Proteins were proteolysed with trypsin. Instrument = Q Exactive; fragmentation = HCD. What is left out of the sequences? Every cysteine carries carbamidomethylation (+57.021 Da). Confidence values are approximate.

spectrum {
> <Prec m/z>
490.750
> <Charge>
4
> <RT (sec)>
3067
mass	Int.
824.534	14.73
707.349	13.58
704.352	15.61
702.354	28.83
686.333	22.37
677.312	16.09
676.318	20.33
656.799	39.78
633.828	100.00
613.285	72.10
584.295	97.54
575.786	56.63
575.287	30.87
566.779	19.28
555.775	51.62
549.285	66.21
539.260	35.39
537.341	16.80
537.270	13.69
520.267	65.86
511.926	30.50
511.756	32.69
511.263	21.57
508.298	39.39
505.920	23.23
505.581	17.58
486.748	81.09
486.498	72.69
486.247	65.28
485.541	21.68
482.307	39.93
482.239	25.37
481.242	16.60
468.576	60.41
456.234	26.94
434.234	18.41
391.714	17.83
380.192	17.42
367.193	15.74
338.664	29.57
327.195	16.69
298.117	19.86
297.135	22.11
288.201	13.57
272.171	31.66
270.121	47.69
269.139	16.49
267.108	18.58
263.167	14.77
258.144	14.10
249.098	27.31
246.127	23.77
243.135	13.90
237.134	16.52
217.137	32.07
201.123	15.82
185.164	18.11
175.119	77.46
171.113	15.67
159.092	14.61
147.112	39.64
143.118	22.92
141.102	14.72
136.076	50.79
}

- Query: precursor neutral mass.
  1958.971 Da, found by subtracting 1.00728 from the m/z and multiplying the difference by 4.

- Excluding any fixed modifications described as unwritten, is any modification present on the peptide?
  Modifications to report: none.

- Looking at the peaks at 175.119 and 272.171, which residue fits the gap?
  The separation is 97.052, consistent with proline (P) at residue mass 97.053.

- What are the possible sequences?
  QWLEHVQQEEQPRPR
Reliability: 0.99

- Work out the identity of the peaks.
  159.092 immonium W
175.119 y1
237.134 int(HV)
243.135 int(LE)
249.098 int(EH-H2O)
263.167 y4(2+)
267.108 int(EH)
272.171 y2
297.135 b2-H2O
298.117 b2-NH3
327.195 y5(2+)
338.664 b5-H2O(2+)
380.192 int(LEH)
391.714 y6(2+)
456.234 y7(2+)
468.576 y11(3+)
486.247 precursor-H2O(4+)
486.498 precursor-NH3(4+)
486.748 precursor-NH3(4+) isotope
508.298 y4-NH3
511.263 y8-H2O(2+)
511.756 y8-NH3(2+)
520.267 y8(2+)
539.260 b4-H2O
549.285 y13(3+)
575.287 y9-H2O(2+)
575.786 y9-NH3(2+)
584.295 y9(2+)
633.828 y10(2+)
676.318 b5-H2O
677.312 b5-NH3
702.354 y11(2+)

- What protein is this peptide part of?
  Intersectin-1 (Itsn1, Q9Z0R4), residues 658 to 672.

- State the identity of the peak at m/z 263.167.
  What appears at m/z 263.167 is y4(2+), namely the last 4 residues (PRPR), charge 2+.